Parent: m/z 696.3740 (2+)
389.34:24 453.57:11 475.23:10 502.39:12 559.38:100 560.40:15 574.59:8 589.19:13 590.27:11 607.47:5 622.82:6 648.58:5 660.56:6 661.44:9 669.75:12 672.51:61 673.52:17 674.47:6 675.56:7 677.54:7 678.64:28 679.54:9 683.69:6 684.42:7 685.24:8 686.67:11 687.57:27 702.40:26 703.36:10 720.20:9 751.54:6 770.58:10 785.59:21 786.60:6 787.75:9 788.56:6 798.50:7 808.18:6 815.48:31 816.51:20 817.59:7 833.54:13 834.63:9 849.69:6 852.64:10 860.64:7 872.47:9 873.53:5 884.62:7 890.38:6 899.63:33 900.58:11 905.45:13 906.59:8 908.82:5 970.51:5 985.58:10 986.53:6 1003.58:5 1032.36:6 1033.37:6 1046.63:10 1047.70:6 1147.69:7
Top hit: EDTFNLIGLLEK - 99%
Mods: none
Formula: C63H102N14O21
Monoisotopic mass: 1390.7344 Da
Precursor error: -0.7 ppm
Intensity explained: 62%
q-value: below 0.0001
Neutral mass: 1390.733 Da
Peak identities: y3 (389.34), y4 (502.39), y5 (559.38), y6 (672.51), y7 (785.59), y8 (899.63), y9 (1046.63), y10 (1147.69), y10 2+ (574.59), b7 (833.54), b8 (890.38), b9 (1003.58), b4-H2O (475.23), b5-H2O (589.19), b6-H2O (702.40), b7-H2O (815.48), b8-H2O (872.47), b9-H2O (985.58), precursor-H2O 2+ (687.57), y5 isotope (560.40), y6 isotope (673.52), y7 isotope (786.60), b7-H2O isotope (816.51), b7 isotope (834.63), y8 isotope (900.58), y9 isotope (1047.70)

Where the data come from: Taxonomy: Magallana gigas. Experimental condition: material: gill mitochondria; extract: phosphoprotein-enriched mitochondrial proteins. The protease here was trypsin. Low-resolution MS/MS; allow 0.5 m/z on fragment masses.